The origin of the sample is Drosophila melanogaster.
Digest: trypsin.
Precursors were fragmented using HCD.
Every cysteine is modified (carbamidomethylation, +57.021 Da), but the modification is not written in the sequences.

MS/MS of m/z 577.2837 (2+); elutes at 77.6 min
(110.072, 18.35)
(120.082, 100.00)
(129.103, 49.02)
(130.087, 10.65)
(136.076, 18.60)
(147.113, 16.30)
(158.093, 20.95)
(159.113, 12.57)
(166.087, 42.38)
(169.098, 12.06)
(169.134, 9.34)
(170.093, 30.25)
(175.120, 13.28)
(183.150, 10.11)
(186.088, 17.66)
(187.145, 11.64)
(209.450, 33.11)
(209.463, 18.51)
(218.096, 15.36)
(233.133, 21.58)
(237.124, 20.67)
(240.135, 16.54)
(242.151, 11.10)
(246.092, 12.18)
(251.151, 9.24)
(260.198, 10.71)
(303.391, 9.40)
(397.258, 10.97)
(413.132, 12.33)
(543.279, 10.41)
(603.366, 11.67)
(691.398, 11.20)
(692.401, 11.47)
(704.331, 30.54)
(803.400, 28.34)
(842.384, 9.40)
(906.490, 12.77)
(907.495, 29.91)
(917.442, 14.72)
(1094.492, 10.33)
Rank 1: M(ox)LKEEGVNAF
Conf.: moderate
Measured neutral mass: 1152.553 Da
Explained peaks: 120.082 Imm-F, 166.087 y1+, 233.133 a2+, 237.124 y2+, 704.331 b6+, 803.400 b7+, 917.442 b8+